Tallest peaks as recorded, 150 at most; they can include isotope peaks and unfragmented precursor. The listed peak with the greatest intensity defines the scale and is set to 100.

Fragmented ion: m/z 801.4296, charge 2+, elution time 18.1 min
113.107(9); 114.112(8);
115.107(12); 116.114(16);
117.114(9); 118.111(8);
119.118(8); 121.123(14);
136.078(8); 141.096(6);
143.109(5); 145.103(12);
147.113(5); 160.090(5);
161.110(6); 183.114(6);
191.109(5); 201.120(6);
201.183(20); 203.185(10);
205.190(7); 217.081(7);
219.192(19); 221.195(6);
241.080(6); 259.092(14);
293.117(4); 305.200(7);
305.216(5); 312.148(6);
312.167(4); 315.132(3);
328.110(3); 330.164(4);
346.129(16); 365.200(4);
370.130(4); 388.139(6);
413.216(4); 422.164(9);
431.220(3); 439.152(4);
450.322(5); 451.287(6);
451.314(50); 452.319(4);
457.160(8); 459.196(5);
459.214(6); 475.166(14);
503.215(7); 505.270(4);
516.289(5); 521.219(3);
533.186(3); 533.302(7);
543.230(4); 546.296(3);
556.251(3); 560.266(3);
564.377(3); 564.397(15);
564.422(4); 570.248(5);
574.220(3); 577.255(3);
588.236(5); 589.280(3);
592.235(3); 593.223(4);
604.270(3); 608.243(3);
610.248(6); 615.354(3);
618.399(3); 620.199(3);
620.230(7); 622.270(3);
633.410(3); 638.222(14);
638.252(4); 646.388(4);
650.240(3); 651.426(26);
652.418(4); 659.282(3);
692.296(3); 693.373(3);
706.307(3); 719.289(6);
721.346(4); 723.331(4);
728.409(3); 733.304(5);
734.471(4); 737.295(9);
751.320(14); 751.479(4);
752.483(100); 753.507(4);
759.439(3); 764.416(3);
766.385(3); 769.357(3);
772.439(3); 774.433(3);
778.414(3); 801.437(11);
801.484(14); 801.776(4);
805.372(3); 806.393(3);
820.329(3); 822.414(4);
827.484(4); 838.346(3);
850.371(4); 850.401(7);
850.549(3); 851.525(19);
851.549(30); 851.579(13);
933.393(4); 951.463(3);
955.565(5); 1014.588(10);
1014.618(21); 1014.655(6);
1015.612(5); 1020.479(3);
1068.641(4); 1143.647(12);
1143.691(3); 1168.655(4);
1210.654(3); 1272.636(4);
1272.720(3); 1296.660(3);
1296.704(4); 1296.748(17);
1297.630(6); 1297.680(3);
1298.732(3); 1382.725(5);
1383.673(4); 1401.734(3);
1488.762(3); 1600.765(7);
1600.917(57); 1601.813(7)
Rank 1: ISEEEYVTSIK[iTRAQ8plex]
Estimated confidence: near certain, 99%
Mods: an iTRAQ 8-plex tag on K11; Chemical formula: C64[13C]7H116N15[15N]O25; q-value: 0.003; Residues whose order the peaks leave open: none
Assigned peaks: 113.107 tag reporter, 114.112 tag reporter, 115.107 tag reporter, 116.114 tag reporter, 117.114 tag reporter, 118.111 tag reporter, 119.118 tag reporter, 121.123 tag reporter, 136.078 immonium Y, 183.114 b2-H2O, 201.120 b2, 312.148 b3-H2O, 330.164 b3, 451.314 y1, 452.319 y1 iso1, 459.214 b4, 475.166 internal SEEE, 521.219 internal EEYV, 564.397 y2, 570.248 b5-H2O, 588.236 b5, 633.410 y3-H2O, 651.426 y3, 733.304 b6-H2O, 734.471 y4-H2O, 751.320 b6, 752.483 y4, 850.371 b7, 851.549 y5, 1014.618 y6, 1143.647 y7, 1401.734 y9, 1488.762 y10

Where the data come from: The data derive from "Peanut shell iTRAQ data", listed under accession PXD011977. The sample was taken from Arachis hypogaea. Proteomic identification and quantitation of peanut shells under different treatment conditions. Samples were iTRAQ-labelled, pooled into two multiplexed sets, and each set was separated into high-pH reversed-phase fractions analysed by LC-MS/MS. The sample: run type: fraction series; material: shell; extract: high-pH reversed-phase peptide fraction; itraq channels: mixed treatment conditions. The protein sample was treated with trypsin for digestion. Mass spectrometer: TripleTOF 5600.